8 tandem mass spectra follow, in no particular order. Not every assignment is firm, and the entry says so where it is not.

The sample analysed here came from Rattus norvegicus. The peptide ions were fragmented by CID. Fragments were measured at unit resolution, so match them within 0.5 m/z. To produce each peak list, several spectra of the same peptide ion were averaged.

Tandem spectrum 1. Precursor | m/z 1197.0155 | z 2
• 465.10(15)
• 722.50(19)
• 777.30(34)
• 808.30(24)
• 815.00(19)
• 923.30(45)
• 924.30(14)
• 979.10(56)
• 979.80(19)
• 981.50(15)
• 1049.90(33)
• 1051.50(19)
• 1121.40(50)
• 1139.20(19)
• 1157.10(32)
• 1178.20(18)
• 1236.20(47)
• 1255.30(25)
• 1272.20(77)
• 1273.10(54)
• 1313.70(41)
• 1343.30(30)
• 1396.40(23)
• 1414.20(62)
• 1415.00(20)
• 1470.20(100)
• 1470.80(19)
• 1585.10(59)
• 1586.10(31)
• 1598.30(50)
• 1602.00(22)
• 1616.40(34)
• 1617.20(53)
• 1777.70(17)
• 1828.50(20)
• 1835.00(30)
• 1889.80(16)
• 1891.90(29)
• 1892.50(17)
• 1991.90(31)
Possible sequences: {"HYTVGSYDSFDAASDC(+57.02)IIEDK": "99%"}
Molecular formula: C103H149N25O39S | Organism: Rattus norvegicus | Stretches of unproven order: H1-T3, G5-Y7, S9-F10, S14-D15, C16-I17, I18-K21
Peak assignments:
• 465.10(15) unassigned
• 722.50(19) unassigned
• 777.30(34) y6
• 808.30(24) b7
• 815.00(19) unassigned
• 923.30(45) b8
• 924.30(14) b8 M+1
• 979.10(56) y8
• 979.80(19) unassigned
• 981.50(15) unassigned
• 1049.90(33) unassigned
• 1051.50(19) unassigned
• 1121.40(50) y10
• 1139.20(19) b10-H2O
• 1157.10(32) b10
• 1178.20(18) unassigned
• 1236.20(47) y11
• 1255.30(25) unassigned
• 1272.20(77) b11
• 1273.10(54) b11 M+1
• 1313.70(41) unassigned
• 1343.30(30) b12
• 1396.40(23) b13-H2O
• 1414.20(62) b13
• 1415.00(20) b13 M+1
• 1470.20(100) y13
• 1470.80(19) unassigned
• 1585.10(59) unassigned
• 1586.10(31) unassigned
• 1598.30(50) unassigned
• 1602.00(22) unassigned
• 1616.40(34) b15
• 1617.20(53) unassigned
• 1777.70(17) unassigned
• 1828.50(20) unassigned
• 1835.00(30) unassigned
• 1889.80(16) b17
• 1891.90(29) unassigned
• 1892.50(17) y17
• 1991.90(31) y18

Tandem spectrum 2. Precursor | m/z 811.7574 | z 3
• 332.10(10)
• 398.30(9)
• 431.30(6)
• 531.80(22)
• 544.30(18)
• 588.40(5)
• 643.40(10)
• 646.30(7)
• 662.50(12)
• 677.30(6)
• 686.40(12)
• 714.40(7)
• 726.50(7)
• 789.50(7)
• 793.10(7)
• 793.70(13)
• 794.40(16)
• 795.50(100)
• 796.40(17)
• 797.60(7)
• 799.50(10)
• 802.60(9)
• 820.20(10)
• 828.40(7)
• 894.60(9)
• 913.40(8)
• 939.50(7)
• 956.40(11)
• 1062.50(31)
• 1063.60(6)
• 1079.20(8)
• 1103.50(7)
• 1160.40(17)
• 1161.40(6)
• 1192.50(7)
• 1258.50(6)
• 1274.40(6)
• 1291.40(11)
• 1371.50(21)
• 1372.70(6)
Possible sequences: {"LGAHSMC(+57.02)AHPPRPLLLLPC(+57.02)HR": "90%"}
Molecular formula: C106H173N35O25S3 | Stretches of unproven order: G2-A8, H9-P10, P11-L15, L16-R21
Peak assignments:
• 332.10(10) unassigned
• 398.30(9) y6 2+
• 431.30(6) unassigned
• 531.80(22) b10 2+
• 544.30(18) unassigned
• 588.40(5) unassigned
• 643.40(10) unassigned
• 646.30(7) unassigned
• 662.50(12) unassigned
• 677.30(6) unassigned
• 686.40(12) y11 2+
• 714.40(7) unassigned
• 726.50(7) unassigned
• 789.50(7) unassigned
• 793.10(7) unassigned
• 793.70(13) unassigned
• 794.40(16) unassigned
• 795.50(100) y6
• 796.40(17) y6 M+1
• 797.60(7) unassigned
• 799.50(10) unassigned
• 802.60(9) unassigned
• 820.20(10) b15 2+
• 828.40(7) b8
• 894.60(9) unassigned
• 913.40(8) unassigned
• 939.50(7) unassigned
• 956.40(11) unassigned
• 1062.50(31) b10
• 1063.60(6) b10 M+1
• 1079.20(8) unassigned
• 1103.50(7) unassigned
• 1160.40(17) y20 2+
• 1161.40(6) unassigned
• 1192.50(7) unassigned
• 1258.50(6) unassigned
• 1274.40(6) unassigned
• 1291.40(11) unassigned
• 1371.50(21) unassigned
• 1372.70(6) unassigned

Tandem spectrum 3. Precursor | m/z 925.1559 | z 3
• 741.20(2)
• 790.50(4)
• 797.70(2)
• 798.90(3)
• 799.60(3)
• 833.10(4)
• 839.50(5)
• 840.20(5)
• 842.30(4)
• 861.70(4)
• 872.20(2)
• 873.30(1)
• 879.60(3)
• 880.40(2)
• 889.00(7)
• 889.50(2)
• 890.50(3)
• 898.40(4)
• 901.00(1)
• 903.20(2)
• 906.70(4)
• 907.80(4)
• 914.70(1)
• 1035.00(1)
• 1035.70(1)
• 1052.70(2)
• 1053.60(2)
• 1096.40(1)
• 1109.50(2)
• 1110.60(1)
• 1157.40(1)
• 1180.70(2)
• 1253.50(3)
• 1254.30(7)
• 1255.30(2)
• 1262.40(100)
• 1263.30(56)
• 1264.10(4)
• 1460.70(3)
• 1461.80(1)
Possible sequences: {"HLPNNEYIDRVEIAGPGFINVHLR": "90%"}
Molecular formula: C125H193N37O35 | Organism: Rattus norvegicus | Stretches of unproven order: P3-D9, R10-A14, P16-G17, F18-R24
Peak assignments:
• 741.20(2) unassigned
• 790.50(4) unassigned
• 797.70(2) unassigned
• 798.90(3) unassigned
• 799.60(3) unassigned
• 833.10(4) b14 2+
• 839.50(5) y15 2+
• 840.20(5) unassigned
• 842.30(4) unassigned
• 861.70(4) unassigned
• 872.20(2) unassigned
• 873.30(1) unassigned
• 879.60(3) y23 3+
• 880.40(2) unassigned
• 889.00(7) unassigned
• 889.50(2) unassigned
• 890.50(3) unassigned
• 898.40(4) y7
• 901.00(1) unassigned
• 903.20(2) unassigned
• 906.70(4) unassigned
• 907.80(4) unassigned
• 914.70(1) unassigned
• 1035.00(1) unassigned
• 1035.70(1) unassigned
• 1052.70(2) y9
• 1053.60(2) y9 M+1
• 1096.40(1) unassigned
• 1109.50(2) y10
• 1110.60(1) y10 M+1
• 1157.40(1) unassigned
• 1180.70(2) unassigned
• 1253.50(3) unassigned
• 1254.30(7) unassigned
• 1255.30(2) unassigned
• 1262.40(100) y22 2+
• 1263.30(56) unassigned
• 1264.10(4) unassigned
• 1460.70(3) unassigned
• 1461.80(1) unassigned

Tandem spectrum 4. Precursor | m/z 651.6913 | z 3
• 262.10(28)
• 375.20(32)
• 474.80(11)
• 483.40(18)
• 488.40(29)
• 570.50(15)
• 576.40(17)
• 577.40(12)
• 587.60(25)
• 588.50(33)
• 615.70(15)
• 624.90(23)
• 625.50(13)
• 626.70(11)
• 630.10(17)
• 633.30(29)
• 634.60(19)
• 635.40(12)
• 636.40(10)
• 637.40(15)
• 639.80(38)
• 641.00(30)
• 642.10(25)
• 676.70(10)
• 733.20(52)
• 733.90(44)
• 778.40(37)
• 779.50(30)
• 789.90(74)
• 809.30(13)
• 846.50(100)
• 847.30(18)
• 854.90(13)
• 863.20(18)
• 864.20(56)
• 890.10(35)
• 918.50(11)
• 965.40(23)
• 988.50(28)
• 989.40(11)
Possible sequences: {"LLPPQDNPLWQYLLSR": "90%"}
Molecular formula: C92H141N23O24 | Stretches of unproven order: P3-N7, P8-L9, W10-Y12
Peak assignments:
• 262.10(28) y2
• 375.20(32) y3
• 474.80(11) unassigned
• 483.40(18) y7 2+
• 488.40(29) y4
• 570.50(15) unassigned
• 576.40(17) unassigned
• 577.40(12) unassigned
• 587.60(25) unassigned
• 588.50(33) y9 2+
• 615.70(15) unassigned
• 624.90(23) unassigned
• 625.50(13) unassigned
• 626.70(11) unassigned
• 630.10(17) unassigned
• 633.30(29) y5-H2O
• 634.60(19) unassigned
• 635.40(12) unassigned
• 636.40(10) unassigned
• 637.40(15) unassigned
• 639.80(38) unassigned
• 641.00(30) unassigned
• 642.10(25) unassigned
• 676.70(10) unassigned
• 733.20(52) b12 2+
• 733.90(44) unassigned
• 778.40(37) b7
• 779.50(30) unassigned
• 789.90(74) b13 2+
• 809.30(13) unassigned
• 846.50(100) b14 2+
• 847.30(18) unassigned
• 854.90(13) y14-H2O 2+
• 863.20(18) unassigned
• 864.20(56) y14 2+
• 890.10(35) b15 2+
• 918.50(11) unassigned
• 965.40(23) y7
• 988.50(28) b9
• 989.40(11) b9 M+1

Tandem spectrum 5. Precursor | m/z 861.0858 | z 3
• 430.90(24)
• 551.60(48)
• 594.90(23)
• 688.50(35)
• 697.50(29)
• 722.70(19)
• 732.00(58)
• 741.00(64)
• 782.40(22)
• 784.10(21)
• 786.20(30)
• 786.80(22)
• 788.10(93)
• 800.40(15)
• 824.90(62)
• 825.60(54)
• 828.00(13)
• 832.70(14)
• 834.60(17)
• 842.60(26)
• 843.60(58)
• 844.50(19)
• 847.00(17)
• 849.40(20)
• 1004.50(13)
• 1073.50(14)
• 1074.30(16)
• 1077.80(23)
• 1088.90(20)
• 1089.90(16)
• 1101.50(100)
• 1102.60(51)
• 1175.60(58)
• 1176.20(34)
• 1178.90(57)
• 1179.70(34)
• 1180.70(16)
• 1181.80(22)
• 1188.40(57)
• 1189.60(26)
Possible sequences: {"GYPSPGAHSPQAGSVSPGSPPYLQSR": "60%", "anything else": "40%"}
Peak assignments:
• 430.90(24) y7 2+
• 551.60(48) unassigned
• 594.90(23) y11 2+
• 688.50(35) unassigned
• 697.50(29) b15 2+
• 722.70(19) unassigned
• 732.00(58) b16-H2O 2+
• 741.00(64) b16 2+
• 782.40(22) unassigned
• 784.10(21) unassigned
• 786.20(30) unassigned
• 786.80(22) unassigned
• 788.10(93) y24 3+
• 800.40(15) unassigned
• 824.90(62) unassigned
• 825.60(54) unassigned
• 828.00(13) unassigned
• 832.70(14) unassigned
• 834.60(17) unassigned
• 842.60(26) unassigned
• 843.60(58) unassigned
• 844.50(19) unassigned
• 847.00(17) unassigned
• 849.40(20) unassigned
• 1004.50(13) y9
• 1073.50(14) unassigned
• 1074.30(16) unassigned
• 1077.80(23) unassigned
• 1088.90(20) y22 2+
• 1089.90(16) unassigned
• 1101.50(100) y10
• 1102.60(51) y10 M+1
• 1175.60(58) unassigned
• 1176.20(34) unassigned
• 1178.90(57) unassigned
• 1179.70(34) unassigned
• 1180.70(16) unassigned
• 1181.80(22) unassigned
• 1188.40(57) y11
• 1189.60(26) y11 M+1

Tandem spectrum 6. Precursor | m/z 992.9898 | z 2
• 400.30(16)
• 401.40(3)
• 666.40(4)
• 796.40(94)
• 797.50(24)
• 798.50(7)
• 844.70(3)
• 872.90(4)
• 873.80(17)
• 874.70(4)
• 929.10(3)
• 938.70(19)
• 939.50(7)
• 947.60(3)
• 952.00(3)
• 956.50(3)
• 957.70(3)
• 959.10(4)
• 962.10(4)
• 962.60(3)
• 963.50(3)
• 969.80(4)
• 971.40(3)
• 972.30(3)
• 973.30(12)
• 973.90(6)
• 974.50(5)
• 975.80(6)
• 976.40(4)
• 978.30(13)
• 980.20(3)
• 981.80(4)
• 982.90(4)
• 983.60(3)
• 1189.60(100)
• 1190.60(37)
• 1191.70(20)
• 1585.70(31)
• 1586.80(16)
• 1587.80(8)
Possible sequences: {"KRDPPSDPSPLEAEYQR": "90%"}
Molecular formula: C85H133N25O30 | Organism: Rattus norvegicus | Stretches of unproven order: R2-D3, P4-D7, P8-E12, A13-R17
Peak assignments:
• 400.30(16) b3
• 401.40(3) b3 M+1
• 666.40(4) y5
• 796.40(94) b7
• 797.50(24) b7 M+1
• 798.50(7) unassigned
• 844.70(3) unassigned
• 872.90(4) unassigned
• 873.80(17) unassigned
• 874.70(4) unassigned
• 929.10(3) y16 2+
• 938.70(19) unassigned
• 939.50(7) unassigned
• 947.60(3) unassigned
• 952.00(3) unassigned
• 956.50(3) unassigned
• 957.70(3) unassigned
• 959.10(4) unassigned
• 962.10(4) unassigned
• 962.60(3) b9-H2O
• 963.50(3) b9-NH3
• 969.80(4) unassigned
• 971.40(3) unassigned
• 972.30(3) unassigned
• 973.30(12) unassigned
• 973.90(6) unassigned
• 974.50(5) unassigned
• 975.80(6) unassigned
• 976.40(4) unassigned
• 978.30(13) unassigned
• 980.20(3) unassigned
• 981.80(4) unassigned
• 982.90(4) unassigned
• 983.60(3) unassigned
• 1189.60(100) y10
• 1190.60(37) unassigned
• 1191.70(20) unassigned
• 1585.70(31) y14
• 1586.80(16) y14 M+1
• 1587.80(8) unassigned

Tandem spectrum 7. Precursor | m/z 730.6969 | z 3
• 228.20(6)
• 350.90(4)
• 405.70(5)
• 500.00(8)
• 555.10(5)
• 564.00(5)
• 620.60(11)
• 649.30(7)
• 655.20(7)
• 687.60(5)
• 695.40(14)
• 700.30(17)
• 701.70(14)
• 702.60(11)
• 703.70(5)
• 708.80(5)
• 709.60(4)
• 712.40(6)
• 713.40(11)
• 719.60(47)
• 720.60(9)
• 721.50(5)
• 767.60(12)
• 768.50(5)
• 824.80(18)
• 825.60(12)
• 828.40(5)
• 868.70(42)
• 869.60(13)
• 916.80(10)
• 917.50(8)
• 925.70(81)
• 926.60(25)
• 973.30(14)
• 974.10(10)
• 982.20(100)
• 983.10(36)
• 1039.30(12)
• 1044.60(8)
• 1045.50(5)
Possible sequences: {"LNLNSDMYIQGLQPHQYR": "99%"}
Molecular formula: C96H148N28O29S | Stretches of unproven order: G11-L12, P14-R18
Peak assignments:
• 228.20(6) b2
• 350.90(4) y5 2+
• 405.70(5) unassigned
• 500.00(8) y8 2+
• 555.10(5) unassigned
• 564.00(5) y9 2+
• 620.60(11) y10 2+
• 649.30(7) unassigned
• 655.20(7) y16 3+
• 687.60(5) unassigned
• 695.40(14) unassigned
• 700.30(17) y5
• 701.70(14) y11 2+
• 702.60(11) unassigned
• 703.70(5) unassigned
• 708.80(5) unassigned
• 709.60(4) unassigned
• 712.40(6) unassigned
• 713.40(11) unassigned
• 719.60(47) unassigned
• 720.60(9) unassigned
• 721.50(5) unassigned
• 767.60(12) y12 2+
• 768.50(5) unassigned
• 824.80(18) y13 2+
• 825.60(12) unassigned
• 828.40(5) y6
• 868.70(42) y14 2+
• 869.60(13) unassigned
• 916.80(10) unassigned
• 917.50(8) unassigned
• 925.70(81) y15 2+
• 926.60(25) unassigned
• 973.30(14) y16-H2O 2+ or y16-NH3 2+
• 974.10(10) unassigned
• 982.20(100) y16 2+
• 983.10(36) unassigned
• 1039.30(12) y17 2+
• 1044.60(8) unassigned
• 1045.50(5) unassigned

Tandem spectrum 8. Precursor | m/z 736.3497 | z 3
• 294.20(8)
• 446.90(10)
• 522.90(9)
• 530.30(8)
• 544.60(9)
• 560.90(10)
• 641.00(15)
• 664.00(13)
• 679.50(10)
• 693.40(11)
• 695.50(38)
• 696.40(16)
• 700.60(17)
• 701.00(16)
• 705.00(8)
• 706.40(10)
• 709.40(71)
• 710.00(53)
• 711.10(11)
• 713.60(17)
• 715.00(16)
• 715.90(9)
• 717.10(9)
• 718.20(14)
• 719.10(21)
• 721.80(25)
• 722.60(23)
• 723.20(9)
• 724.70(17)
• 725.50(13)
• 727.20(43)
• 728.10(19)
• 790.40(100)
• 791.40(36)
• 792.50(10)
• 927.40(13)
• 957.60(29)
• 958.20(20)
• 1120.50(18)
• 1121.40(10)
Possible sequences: {"HRPVC(+57.02)NQVEC(+57.02)HPYLNQR": "99%"}
Molecular formula: C92H143N33O27S2 | Stretches of unproven order: H1-R2, P3-Q7, V8-E9, L14-R17
Peak assignments:
• 294.20(8) b2
• 446.90(10) b7 2+
• 522.90(9) unassigned
• 530.30(8) y4
• 544.60(9) y8 2+
• 560.90(10) b9 2+
• 641.00(15) b10 2+
• 664.00(13) unassigned
• 679.50(10) unassigned
• 693.40(11) y5
• 695.50(38) unassigned
• 696.40(16) unassigned
• 700.60(17) unassigned
• 701.00(16) unassigned
• 705.00(8) unassigned
• 706.40(10) unassigned
• 709.40(71) b11 2+
• 710.00(53) unassigned
• 711.10(11) unassigned
• 713.60(17) unassigned
• 715.00(16) unassigned
• 715.90(9) unassigned
• 717.10(9) unassigned
• 718.20(14) unassigned
• 719.10(21) unassigned
• 721.80(25) unassigned
• 722.60(23) unassigned
• 723.20(9) unassigned
• 724.70(17) unassigned
• 725.50(13) unassigned
• 727.20(43) unassigned
• 728.10(19) unassigned
• 790.40(100) y6
• 791.40(36) y6 M+1
• 792.50(10) unassigned
• 927.40(13) y7
• 957.60(29) y15 2+
• 958.20(20) unassigned
• 1120.50(18) b9
• 1121.40(10) b9 M+1